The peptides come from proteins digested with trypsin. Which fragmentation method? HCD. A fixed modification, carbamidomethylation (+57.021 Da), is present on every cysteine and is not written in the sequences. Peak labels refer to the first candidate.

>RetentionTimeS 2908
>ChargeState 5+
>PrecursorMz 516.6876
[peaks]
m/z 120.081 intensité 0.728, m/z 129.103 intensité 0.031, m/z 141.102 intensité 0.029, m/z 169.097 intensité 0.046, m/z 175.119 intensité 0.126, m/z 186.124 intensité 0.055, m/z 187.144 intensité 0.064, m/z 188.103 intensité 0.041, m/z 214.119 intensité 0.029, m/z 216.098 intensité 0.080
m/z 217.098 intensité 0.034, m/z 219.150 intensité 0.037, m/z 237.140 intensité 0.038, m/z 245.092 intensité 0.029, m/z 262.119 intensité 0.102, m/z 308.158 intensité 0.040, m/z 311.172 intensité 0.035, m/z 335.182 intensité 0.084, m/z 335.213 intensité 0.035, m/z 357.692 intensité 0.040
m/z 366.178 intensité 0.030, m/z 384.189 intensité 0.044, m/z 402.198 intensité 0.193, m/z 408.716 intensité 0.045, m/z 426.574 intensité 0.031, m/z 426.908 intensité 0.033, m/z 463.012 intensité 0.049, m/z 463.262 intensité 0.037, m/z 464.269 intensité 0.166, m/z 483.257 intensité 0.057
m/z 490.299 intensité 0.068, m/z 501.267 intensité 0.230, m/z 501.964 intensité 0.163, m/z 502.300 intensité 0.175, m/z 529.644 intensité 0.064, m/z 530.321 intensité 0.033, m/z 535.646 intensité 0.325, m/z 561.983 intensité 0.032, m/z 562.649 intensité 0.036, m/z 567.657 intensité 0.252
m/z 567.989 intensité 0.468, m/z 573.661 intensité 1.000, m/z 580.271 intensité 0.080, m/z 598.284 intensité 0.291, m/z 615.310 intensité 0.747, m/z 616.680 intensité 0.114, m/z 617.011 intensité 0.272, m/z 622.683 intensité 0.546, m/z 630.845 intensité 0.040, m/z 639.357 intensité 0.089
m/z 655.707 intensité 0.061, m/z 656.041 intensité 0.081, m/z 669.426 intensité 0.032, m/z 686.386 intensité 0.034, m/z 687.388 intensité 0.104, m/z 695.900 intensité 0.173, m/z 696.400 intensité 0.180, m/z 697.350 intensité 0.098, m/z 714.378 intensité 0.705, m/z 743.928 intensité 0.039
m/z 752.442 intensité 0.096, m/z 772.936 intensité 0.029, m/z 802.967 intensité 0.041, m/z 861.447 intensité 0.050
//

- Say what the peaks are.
  120.081 [imm F]; 169.097 [b2-NH3]; 175.119 [y1]; 186.124 [b2]; 188.103 [int NT-CO]; 214.119 [int VN]; 216.098 [int NT]; 262.119 [int FN]; 308.158 [b6++]; 335.213 [y5++]; 357.692 [b7++]; 384.189 [b4-H2O]; 402.198 [b4]; 426.574 [y10+++]; 426.908 [y10+++ iso1]; 464.269 [y11+++]; 483.257 [b5-H2O]; 501.267 [b5]; 501.964 [y12+++]; 502.300 [y12+++ iso1]; 535.646 [y13+++]; 573.661 [y14+++]; 598.284 [b6-NH3]; 615.310 [b6]; 622.683 [y15+++]; 630.845 [y10-NH3++]; 639.357 [y10++]; 655.707 [y16+++]; 656.041 [y16+++ iso1]; 686.386 [a7]; 687.388 [y11-NH3++]; 695.900 [y11++]; 696.400 [y11++ iso1]; 697.350 [b7-NH3]; 714.378 [b7]; 743.928 [y12-NH3++]; 752.442 [y12++]; 802.967 [y13++]; 861.447 [b8]

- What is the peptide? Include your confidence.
  KGTDVNVFNTILTTRSYPQLRR
Confidence in the match: very strong, 99%